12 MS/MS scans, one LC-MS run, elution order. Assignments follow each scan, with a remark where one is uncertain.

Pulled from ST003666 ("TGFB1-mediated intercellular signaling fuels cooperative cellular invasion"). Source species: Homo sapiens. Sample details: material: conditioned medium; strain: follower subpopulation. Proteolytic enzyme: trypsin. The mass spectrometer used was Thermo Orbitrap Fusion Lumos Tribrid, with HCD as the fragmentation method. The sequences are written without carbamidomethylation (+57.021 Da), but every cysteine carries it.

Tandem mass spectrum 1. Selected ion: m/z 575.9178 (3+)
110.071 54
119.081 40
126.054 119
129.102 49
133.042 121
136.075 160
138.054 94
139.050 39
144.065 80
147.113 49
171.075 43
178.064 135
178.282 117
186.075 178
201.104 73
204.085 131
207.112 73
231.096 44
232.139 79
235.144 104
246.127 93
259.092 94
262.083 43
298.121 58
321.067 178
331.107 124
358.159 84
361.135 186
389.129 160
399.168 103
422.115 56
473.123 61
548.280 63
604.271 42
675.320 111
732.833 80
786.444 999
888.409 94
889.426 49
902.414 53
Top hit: TCDGAYRPVCAQDGR (75%)
Precursor neutral mass: 1724.732 Da
Annotated peaks:
- 136.075: Y immonium
- 133.042: C(cam) immonium
- 675.320: y12(2+)
- 732.833: y13(2+)
- 232.139: y2
- 902.414: y8
- 262.083: b2

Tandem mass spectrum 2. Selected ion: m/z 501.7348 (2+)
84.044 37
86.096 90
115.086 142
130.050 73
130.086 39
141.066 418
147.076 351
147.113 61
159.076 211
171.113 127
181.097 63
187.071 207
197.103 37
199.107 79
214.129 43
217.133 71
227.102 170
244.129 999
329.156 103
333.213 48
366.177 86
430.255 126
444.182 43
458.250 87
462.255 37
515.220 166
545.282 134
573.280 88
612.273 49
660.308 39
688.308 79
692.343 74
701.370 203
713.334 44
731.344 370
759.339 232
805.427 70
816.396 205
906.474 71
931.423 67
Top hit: ADDGRPFPQ (99%)
Mods: none
Precursor error: -1.6 ppm
Precursor neutral mass: 1001.455 Da
Order taken from the database: G4-R5
Annotated peaks:
- 244.129: y2
- 731.344: a7
- 147.076: y1
- 759.339: b7
- 159.076: a2
- 187.071: b2
- 816.396: y7
- 701.370: y6
- 227.102: y2-17
- 515.220: b5
- 329.156: int DGR
- 458.250: int GRPF
- 130.050: y1-17
- 931.423: y8
- 612.273: b6
- 214.129: int GR
- 444.182: int DDGR
- 84.044: Q-17 immonium

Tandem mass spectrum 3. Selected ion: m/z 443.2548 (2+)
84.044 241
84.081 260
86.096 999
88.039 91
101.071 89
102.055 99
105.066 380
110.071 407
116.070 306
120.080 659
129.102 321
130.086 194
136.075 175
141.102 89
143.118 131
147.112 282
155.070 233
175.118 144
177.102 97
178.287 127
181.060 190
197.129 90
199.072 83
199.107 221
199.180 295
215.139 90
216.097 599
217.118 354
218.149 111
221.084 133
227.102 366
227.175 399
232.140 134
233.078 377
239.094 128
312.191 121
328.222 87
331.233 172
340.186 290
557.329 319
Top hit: SQIPELAK (98%)
Mods: none
Precursor error: -1.9 ppm
Precursor neutral mass: 884.495 Da
Order taken from the database: S1-Q2, P4-E5
Annotated peaks:
- 86.096: L/I immonium
- 216.097: b2
- 129.102: y1-18
- 557.329: y5
- 340.186: int IPE
- 147.112: y1
- 84.081: K-17 immonium
- 84.044: E-18 immonium
- 130.086: y1-17
- 331.233: y3
- 218.149: y2
- 102.055: E immonium
- 101.071: Q immonium
- 199.072: b2-17

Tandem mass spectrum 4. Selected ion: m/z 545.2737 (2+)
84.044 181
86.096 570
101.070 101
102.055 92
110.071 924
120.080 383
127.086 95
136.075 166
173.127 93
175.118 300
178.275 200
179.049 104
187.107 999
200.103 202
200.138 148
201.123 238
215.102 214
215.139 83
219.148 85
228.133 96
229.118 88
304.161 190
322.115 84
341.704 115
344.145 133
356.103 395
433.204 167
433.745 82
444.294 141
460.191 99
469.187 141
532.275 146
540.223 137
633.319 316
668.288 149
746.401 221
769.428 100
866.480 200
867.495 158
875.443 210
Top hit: DVELTVEER (99%)
Mods: none
Precursor error: -1.9 ppm
Precursor neutral mass: 1088.533 Da
Order taken from the database: D1-V2
Annotated peaks:
- 187.107: a2
- 86.096: L/I immonium
- 633.319: y5
- 175.118: y1
- 201.123: int TV
- 746.401: y6
- 215.102: b2
- 875.443: y7
- 304.161: y2
- 84.044: E-18 immonium
- 433.204: y3
- 532.275: y4
- 344.145: b3
- 173.127: int TV-28
- 102.055: E immonium
- 229.118: int VE
- 215.139: int LT

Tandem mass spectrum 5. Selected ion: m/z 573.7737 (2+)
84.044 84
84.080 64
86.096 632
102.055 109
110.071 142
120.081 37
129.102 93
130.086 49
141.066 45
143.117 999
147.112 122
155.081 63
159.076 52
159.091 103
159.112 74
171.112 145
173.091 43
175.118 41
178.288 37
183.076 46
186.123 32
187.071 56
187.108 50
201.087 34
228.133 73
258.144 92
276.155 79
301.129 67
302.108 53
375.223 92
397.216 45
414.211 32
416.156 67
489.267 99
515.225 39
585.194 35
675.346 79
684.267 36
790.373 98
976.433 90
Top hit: GLGEDWNVEK (99%)
Mods: none
Precursor error: -2.1 ppm
Precursor neutral mass: 1145.533 Da
Order taken from the database: G1-L2
Annotated peaks:
- 143.117: a2
- 86.096: L/I immonium
- 171.112: b2
- 147.112: y1
- 102.055: E immonium
- 159.091: W immonium
- 489.267: y4
- 790.373: y6
- 129.102: y1-18
- 258.144: y2-18
- 375.223: y3
- 976.433: y8
- 84.044: E-18 immonium
- 276.155: y2
- 675.346: y5
- 228.133: b3
- 301.129: int WN
- 416.156: int DWN
- 84.080: K-17 immonium
- 187.071: int GE
- 159.076: int GE-28
- 130.086: y1-17
- 515.225: int DWNV

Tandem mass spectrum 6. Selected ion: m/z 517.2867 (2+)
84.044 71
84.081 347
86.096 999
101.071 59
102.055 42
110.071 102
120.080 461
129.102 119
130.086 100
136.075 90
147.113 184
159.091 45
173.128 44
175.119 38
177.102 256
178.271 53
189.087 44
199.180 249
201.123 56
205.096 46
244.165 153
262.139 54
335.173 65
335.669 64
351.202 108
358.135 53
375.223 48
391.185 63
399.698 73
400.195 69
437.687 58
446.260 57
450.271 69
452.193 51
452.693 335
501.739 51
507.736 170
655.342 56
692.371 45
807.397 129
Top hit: LLDNQVGFK (99%)
Mods: none
Precursor error: -1.5 ppm
Precursor neutral mass: 1032.559 Da
Order taken from the database: N4-Q5, G7-F8
Annotated peaks:
- 86.096: L/I immonium
- 120.080: F immonium
- 84.081: K-17 immonium
- 177.102: int GF-28
- 199.180: a2
- 147.113: y1
- 807.397: y7
- 129.102: y1-18
- 351.202: y3
- 130.086: y1-17
- 84.044: Q-17 immonium
- 450.271: y4
- 101.071: Q immonium
- 358.135: int DNQ
- 205.096: int GF
- 692.371: y6

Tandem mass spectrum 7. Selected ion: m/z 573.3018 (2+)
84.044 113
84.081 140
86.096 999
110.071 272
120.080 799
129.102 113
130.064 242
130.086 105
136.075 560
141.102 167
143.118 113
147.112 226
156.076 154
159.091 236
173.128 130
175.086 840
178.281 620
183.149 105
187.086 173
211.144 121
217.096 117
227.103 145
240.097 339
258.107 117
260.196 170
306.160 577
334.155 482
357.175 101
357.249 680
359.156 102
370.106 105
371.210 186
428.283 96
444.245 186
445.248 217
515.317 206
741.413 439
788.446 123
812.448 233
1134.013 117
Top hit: FWAPESAPLK (99%)
Mods: none
Precursor error: -2.3 ppm
Precursor neutral mass: 1144.589 Da
Order taken from the database: F1-W2, P4-E5
Annotated peaks:
- 86.096: L/I immonium
- 120.080: F immonium
- 357.249: y3
- 306.160: a2
- 334.155: b2
- 741.413: y7
- 159.091: W immonium
- 812.448: y8
- 147.112: y1
- 515.317: y5
- 371.210: y7(2+)
- 260.196: y2
- 227.103: int PE
- 84.081: K-17 immonium
- 211.144: int PL
- 129.102: y1-18
- 84.044: E-18 immonium
- 130.086: y1-17
- 183.149: int PL-28
- 428.283: y4

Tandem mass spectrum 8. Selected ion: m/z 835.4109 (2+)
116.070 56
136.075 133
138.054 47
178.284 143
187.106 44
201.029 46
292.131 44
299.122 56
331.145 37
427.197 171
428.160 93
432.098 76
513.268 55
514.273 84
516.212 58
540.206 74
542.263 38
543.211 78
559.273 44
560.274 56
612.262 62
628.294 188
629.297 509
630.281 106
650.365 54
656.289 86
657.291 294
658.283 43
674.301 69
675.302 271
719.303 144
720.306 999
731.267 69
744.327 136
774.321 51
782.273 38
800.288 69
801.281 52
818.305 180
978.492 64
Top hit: ATVHIQVNDVNEYAP (75%)
Precursor neutral mass: 1668.807 Da
Annotated peaks:
- 675.302: y6-17
- 136.075: Y immonium
- 674.301: y6-18
- 978.492: b9
- 116.070: y1
- 650.365: b6
- 187.106: y2

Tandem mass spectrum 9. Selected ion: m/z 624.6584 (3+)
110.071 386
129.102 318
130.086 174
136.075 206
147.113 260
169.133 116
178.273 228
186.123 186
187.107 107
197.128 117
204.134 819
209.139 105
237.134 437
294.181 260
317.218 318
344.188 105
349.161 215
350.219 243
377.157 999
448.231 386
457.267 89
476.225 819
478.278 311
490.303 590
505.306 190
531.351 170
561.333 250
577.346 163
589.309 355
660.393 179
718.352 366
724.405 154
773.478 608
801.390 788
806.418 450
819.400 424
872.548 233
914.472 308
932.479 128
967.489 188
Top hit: VHIQVNDVNEYAPVFK (99%)
Mods: none
Precursor error: -2.3 ppm
Precursor neutral mass: 1870.953 Da
Order taken from the database: V1-H2, N6-D7, N9-E10, Y11-A12
Annotated peaks:
- 490.303: y4
- 806.418: b7
- 237.134: b2
- 110.071: H immonium
- 129.102: y1-18
- 478.278: b4
- 294.181: y2
- 147.113: y1
- 350.219: b3
- 136.075: Y immonium
- 967.489: y8
- 130.086: y1-17
- 577.346: b5
- 724.405: y6
- 197.128: y3(2+)
- 209.139: a2

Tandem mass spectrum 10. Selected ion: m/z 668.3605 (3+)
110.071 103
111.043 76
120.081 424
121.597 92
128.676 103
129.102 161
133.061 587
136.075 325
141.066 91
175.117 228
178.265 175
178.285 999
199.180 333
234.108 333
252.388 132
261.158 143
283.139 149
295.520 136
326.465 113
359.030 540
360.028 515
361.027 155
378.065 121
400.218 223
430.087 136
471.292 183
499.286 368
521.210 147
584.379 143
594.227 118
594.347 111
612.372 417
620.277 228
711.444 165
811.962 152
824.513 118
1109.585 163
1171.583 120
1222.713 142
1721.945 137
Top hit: KGDVVIVLTGWRPGSGFTN (90%)
Mods: none
Precursor error: -2.0 ppm
Precursor neutral mass: 2002.060 Da
Order taken from the database: K1-V4, T9-G16
Annotated peaks:
- 133.061: y1
- 120.081: F immonium
- 612.372: b6
- 499.286: b5
- 234.108: y2
- 400.218: b4
- 471.292: a5
- 711.444: b7
- 811.962: b16(2+)
- 283.139: b3-18
- 584.379: a6
- 824.513: b8

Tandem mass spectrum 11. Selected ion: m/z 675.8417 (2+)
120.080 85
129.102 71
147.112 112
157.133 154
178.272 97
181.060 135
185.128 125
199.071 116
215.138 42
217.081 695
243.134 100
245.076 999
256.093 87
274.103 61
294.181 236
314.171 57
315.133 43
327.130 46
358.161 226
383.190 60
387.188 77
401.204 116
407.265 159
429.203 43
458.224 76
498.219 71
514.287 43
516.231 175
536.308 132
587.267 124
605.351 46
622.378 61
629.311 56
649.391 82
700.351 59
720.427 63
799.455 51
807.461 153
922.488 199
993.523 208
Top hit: DELADSALEIFK (99%)
Mods: none
Precursor error: -1.9 ppm
Precursor neutral mass: 1349.669 Da
Order taken from the database: D1-E2
Annotated peaks:
- 245.076: b2
- 217.081: a2
- 294.181: y2
- 358.161: b3
- 993.523: y9
- 922.488: y8
- 407.265: y3
- 157.133: int LA-28
- 807.461: y7
- 536.308: y4
- 185.128: int LA
- 401.204: int SALE
- 147.112: y1
- 243.134: int EL
- 256.093: int ADS-18
- 120.080: F immonium
- 649.391: y5
- 387.188: int LADS
- 129.102: y1-18
- 720.427: y6
- 274.103: int ADS
- 314.171: int ELA
- 215.138: int EL-28

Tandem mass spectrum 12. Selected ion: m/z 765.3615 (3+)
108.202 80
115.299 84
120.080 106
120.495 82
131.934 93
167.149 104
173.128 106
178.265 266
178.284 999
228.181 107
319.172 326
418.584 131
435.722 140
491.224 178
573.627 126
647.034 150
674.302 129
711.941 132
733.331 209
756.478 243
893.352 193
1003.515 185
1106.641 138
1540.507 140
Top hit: ITSLTEVVCGLDLCNQGN[Deamidated]SGR (90%)
Mods: deamidation on N18
Precursor error: -2.3 ppm
Precursor neutral mass: 2293.063 Da
Order taken from the database: I1-C9, G10-L13, N15-Q16, G17-N18, S19-R21
Annotated peaks:
- 319.172: y3
- 733.331: y7
- 893.352: y8
- 1003.515: b9
- 491.224: y5